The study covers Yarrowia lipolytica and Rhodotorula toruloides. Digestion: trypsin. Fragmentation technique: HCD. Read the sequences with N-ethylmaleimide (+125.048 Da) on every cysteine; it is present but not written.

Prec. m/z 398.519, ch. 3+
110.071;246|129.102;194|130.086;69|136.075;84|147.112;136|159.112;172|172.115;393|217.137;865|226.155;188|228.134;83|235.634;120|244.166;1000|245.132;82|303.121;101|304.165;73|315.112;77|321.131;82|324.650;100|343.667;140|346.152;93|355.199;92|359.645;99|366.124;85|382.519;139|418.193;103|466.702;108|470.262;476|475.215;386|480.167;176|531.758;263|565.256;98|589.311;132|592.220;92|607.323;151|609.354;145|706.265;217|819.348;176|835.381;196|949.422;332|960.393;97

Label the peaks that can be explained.
  147.11 y(1) +K
  244.17 y(2) +P
  470.26 y(4) +PE
  235.63 y(4)++
  607.32 y(5) +H
  304.17 y(5)++
  835.38 y(6) +C
  418.19 y(6)++
  949.42 y(7) +N
  475.22 y(7)++
  531.76 y(8)++ +I
  245.13 b(2) +MI
  129.10 y(1)-H2O
  130.09 y(1)-NH3
  226.16 y(2)-H2O
  355.20 y(3)-H2O
  589.31 y(5)-H2O
  466.70 y(7)-NH3++
  217.14 a(2)
  228.13 internal-IN
  366.12 internal-CH
  480.17 internal-NCH
  592.22 internal-CHPE
  110.07 imm. H

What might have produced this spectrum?
* MINCHPEPK - 0.99

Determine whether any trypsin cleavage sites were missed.
No missed cleavages.

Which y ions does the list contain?
y1, y2, y4, y5, y6, y7 and y8.

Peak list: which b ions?
b2.